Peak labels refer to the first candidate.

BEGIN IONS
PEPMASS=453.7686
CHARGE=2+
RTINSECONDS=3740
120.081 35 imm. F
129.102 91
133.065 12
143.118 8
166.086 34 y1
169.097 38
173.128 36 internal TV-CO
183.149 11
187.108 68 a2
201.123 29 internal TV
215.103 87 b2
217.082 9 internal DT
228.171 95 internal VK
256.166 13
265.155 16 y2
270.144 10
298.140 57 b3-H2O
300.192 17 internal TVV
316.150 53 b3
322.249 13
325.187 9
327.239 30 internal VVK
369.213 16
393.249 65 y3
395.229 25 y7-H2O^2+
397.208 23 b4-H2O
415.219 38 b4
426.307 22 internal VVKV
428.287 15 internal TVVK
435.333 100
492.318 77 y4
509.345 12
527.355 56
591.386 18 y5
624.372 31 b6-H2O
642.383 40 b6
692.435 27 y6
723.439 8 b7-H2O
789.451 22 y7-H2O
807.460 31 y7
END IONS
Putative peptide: VDTVVKVF
Assignment confidence: 99%
Modifications: none; Precursor error: +0.5 ppm; Matched intensity: 72%; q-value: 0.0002; Protein: Prospero homeobox protein 1 (PROX1, Q92786); Protein positions: 364-371; Species: Homo sapiens; Residues whose order the peaks leave open: none

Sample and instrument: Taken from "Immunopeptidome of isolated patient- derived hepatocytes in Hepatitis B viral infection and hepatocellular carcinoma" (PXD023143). The specimen is from Homo sapiens. Sample conditions: extract: HLA-I bound peptides (immunoprecipitation). The peptides were analyzed without enzymatic digestion. The instrument was Orbitrap Fusion Lumos, and the fragmentation method was HCD.